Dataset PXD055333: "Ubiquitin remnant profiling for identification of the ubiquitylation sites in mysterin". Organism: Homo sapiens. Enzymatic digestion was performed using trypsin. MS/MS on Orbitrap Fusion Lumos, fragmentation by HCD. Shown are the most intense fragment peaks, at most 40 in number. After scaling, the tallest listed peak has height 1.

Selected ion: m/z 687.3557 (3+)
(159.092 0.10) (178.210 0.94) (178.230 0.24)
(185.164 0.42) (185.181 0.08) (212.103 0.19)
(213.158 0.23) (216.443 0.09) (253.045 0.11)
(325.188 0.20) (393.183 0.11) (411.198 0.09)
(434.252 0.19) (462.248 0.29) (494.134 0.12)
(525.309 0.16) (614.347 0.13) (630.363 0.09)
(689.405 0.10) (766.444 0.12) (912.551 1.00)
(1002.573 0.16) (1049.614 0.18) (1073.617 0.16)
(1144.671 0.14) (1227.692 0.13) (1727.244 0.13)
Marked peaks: y6 689.405; y8 1002.573; y9 1073.617; y10 1144.671; b2 213.158; a2 185.164
Peptide call: LVEAEMDGAAAAK(gg)QVMALK (90%)
Mods: a diglycine remnant of ubiquitin on K13
Elemental formula: C87H150N24O29S2
Calculated monoisotopic mass: 2059.0442 Da
Precursor mass error: +0.5 ppm
Matched intensity: 21%
Cleavages seen: 5 of 18
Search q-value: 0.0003
Protein: Outer dense fiber protein 2 (ODF2, Q5BJF6)
Protein's organism: Homo sapiens
Observed mass: 2059.045 Da
Order taken from the database: L1-V2, E3-A9, A12-K13, Q14-K19